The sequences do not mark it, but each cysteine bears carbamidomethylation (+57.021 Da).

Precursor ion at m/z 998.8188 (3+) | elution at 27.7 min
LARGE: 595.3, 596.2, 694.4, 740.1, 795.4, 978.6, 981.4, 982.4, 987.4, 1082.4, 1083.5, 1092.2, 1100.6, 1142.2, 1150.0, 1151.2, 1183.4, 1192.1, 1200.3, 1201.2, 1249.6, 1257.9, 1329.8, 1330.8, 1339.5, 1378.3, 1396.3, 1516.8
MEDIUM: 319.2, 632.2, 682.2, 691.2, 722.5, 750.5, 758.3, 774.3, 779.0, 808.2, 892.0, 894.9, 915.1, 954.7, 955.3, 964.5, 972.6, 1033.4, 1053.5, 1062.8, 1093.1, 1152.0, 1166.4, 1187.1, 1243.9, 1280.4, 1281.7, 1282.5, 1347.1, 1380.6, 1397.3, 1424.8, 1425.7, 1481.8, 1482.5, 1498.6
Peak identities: y5 (595.3), y6 (694.4), y7 (795.4), y9 (981.4), y14^2 (758.3), y15^2 (808.2), y19^2 (987.4), b13 (1281.7), b14 (1380.6), b14^2 (691.2), b18^2 (915.1), b22^2 (1100.6), b23^2 (1151.2), b25^2 (1257.9), b26^2 (1339.5), b27^2 (1396.3), b28^2 (1424.8), y9-17 (964.5), b23-18^2 (1142.2), y5 13C (596.2), y9 13C (982.4), b13 13C (1282.5)
Ranking:
* TTTIHNAPDATSAVVGT[+27.9949]YNAGETVNYNGK: 0.85
Theoretical neutral mass: 2993.4003 Da; Intensity explained: 48%; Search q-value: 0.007; From protein: Cell wall hydrolase/muramidase (acm2, F9URD9); Residues: 424-452; Order not fixed by the main ion series: T1-A10, T11-A13, G16-Y18, N19-A20, G21-E22

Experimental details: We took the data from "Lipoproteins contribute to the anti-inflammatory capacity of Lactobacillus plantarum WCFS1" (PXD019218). Organism of origin: Lactiplantibacillus plantarum WCFS1. Sample conditions: strain: WCFS1; material: culture supernatant proteins; medium: chemically defined medium; extract: TCA precipitation, SDS-PAGE gel slices; genotype: lgt deletion mutant; fraction: gel slice 2. Digestion enzyme: trypsin. The measurements used LTQ Orbitrap as the mass spectrometer and CID for fragmentation. Fragment m/z values are accurate only to about 0.5.